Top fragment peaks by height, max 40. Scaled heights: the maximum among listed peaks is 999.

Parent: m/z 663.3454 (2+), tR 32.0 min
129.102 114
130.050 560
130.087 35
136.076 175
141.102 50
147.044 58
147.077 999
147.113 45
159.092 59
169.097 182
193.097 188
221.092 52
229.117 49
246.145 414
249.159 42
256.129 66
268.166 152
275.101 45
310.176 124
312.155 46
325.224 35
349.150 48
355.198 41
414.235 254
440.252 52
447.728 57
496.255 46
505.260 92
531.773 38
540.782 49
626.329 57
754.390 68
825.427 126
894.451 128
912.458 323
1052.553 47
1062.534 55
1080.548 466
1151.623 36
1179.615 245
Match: KPVDWGAASPAVQ (0.99)
Modified residues: none; Monoisotopic mass: 1324.6776 Da; Share of listed intensity explained: 84%; Bond coverage: 9 of 12; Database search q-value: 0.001; Taxon: Bos taurus; Order not fixed by the main ion series: K1-V3, G6-A7
Peak assignments:
129.102 114 n/a
130.050 560 y1-NH3
130.087 35 n/a
136.076 175 n/a
141.102 50 PA-CO internal
147.044 58 n/a
147.077 999 y1
147.113 45 n/a
159.092 59 imm W
169.097 182 PA internal
193.097 188 n/a
221.092 52 n/a
229.117 49 y2-NH3
246.145 414 y2
249.159 42 n/a
256.129 66 ASP internal
268.166 152 PAV internal
275.101 45 n/a
310.176 124 n/a
312.155 46 PVD internal
325.224 35 b3
349.150 48 n/a
355.198 41 SPAV internal
414.235 254 y4
440.252 52 b4
447.728 57 b9-H2O++
496.255 46 b10-H2O++
505.260 92 b10++
531.773 38 b11-H2O++
540.782 49 b11++
626.329 57 b5
754.390 68 b7
825.427 126 b8
894.451 128 b9-H2O
912.458 323 b9
1052.553 47 a11
1062.534 55 b11-H2O
1080.548 466 b11
1151.623 36 a12
1179.615 245 b12

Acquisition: Species of origin: Bos taurus. Sample details: material: lens cortex (laser capture microdissected). Proteolysis was carried out with trypsin. Peptides were fragmented with HCD and the spectra were recorded on Q Exactive Plus.